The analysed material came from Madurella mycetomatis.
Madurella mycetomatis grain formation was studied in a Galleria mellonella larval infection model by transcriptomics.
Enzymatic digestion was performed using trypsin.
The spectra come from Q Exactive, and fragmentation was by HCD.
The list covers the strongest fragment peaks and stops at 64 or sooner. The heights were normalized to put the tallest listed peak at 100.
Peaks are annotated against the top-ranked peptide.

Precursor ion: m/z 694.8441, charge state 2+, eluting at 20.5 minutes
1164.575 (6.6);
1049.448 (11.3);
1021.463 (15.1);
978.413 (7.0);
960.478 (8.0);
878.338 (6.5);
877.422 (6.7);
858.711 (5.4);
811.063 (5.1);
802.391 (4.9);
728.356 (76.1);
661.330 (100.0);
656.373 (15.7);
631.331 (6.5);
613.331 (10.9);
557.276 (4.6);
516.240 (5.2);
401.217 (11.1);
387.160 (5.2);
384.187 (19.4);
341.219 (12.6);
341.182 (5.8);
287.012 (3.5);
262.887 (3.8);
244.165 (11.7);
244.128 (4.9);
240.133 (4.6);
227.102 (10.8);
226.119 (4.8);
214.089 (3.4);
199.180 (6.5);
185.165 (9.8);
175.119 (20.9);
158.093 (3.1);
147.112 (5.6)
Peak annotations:
175.119: y1 +R
401.217: y3 +PE
661.330: y5 +PY
613.331: b5
728.356: b6 +D
158.093: y1-NH3
384.187: y3-NH3
185.165: a2
227.102: internal PE
387.160: internal RDD
Assignment: IVERDDPYPER
Confidence: 90%
Modified residues: none | Monoisotopic mass: 1387.6732 Da | Mass error: +0.3 ppm | Backbone bonds with an ion: 4 of 10 | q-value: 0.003 | From protein: Nipped-B-like protein B (MMYC01_201110, A0A175WEI0) | Protein's organism: Madurella mycetomatis | Precursor neutral mass: 1387.674 Da | Stretches of unproven order: I1-D5, P7-Y8, P9-E10